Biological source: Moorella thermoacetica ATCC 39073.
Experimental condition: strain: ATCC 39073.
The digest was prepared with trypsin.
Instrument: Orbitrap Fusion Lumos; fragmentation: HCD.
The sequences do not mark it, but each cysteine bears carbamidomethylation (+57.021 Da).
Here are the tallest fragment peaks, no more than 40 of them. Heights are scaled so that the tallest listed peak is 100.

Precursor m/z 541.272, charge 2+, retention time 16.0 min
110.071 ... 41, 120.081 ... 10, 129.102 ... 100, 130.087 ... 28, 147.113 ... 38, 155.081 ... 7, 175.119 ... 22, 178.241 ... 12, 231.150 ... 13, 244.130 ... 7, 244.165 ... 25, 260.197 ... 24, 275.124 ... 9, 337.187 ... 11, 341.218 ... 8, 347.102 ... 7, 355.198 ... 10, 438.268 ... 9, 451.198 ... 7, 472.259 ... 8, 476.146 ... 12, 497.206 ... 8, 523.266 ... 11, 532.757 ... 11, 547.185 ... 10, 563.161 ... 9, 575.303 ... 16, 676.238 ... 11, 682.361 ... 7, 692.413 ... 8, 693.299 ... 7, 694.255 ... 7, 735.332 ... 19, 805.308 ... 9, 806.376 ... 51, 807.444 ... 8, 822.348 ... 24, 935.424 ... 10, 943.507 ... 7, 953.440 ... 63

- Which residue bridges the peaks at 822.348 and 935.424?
  gap=113.076; residue=leucine or isoleucine (L/I); residue mass=113.084

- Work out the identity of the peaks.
  147.113 is y1, 260.197 is y2, 575.303 is y5, 735.332 is y6, 806.376 is y7, 953.440 is y8, 693.299 is b6, 822.348 is b7, 935.424 is b8, 129.102 is y1-H2O, 130.087 is y1-NH3, 805.308 is b7-NH3, 532.757 is p-NH3++, 347.102 is int(CGE), 476.146 is int(CGEE), 120.081 is immonium F

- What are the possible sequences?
  KFACGEEIK - very strong

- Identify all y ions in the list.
  y1, y2, y5, y6, y7 and y8.

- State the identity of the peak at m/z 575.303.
  You are looking at y5 at m/z 575.303, which corresponds to the last 5 residues (GEEIK), charge 1+.